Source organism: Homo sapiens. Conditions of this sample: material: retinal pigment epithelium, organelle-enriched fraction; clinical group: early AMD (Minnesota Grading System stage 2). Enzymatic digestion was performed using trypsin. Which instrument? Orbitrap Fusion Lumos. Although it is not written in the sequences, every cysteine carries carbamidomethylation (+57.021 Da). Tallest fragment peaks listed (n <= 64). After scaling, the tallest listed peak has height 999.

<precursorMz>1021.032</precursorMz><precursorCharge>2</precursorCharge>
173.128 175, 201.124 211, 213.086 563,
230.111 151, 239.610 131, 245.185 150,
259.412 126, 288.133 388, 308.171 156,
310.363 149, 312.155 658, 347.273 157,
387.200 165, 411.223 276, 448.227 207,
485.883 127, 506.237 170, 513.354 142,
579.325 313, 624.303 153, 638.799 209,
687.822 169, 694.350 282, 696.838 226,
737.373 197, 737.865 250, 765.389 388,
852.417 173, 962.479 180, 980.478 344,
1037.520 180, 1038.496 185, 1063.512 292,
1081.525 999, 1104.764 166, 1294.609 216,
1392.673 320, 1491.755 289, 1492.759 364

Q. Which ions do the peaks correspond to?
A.
- 245.185: y2 +IL
- 308.171: b3 +GIH
- 579.325: b6 +SAI
- 694.350: b7 +D
- 765.389: b8 +A
- 852.417: b9 +S
- 980.478: b10 +Q
- 1081.525: b11 +T
- 1392.673: b14 +PDV
- 696.838: b14²⁺
- 448.227: b5-H2O
- 1063.512: b11-H2O
- 737.373: b15-H2O²⁺
- 737.865: b15-NH3²⁺
- 173.128: SI-CO internal
- 201.124: SI internal
- 213.086: PD internal
- 230.111: QT internal
- 312.155: PDV internal
- 411.223: PDVV internal

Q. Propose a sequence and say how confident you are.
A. GIHSAIDASQTPDVVFASIL
Conf.: 99%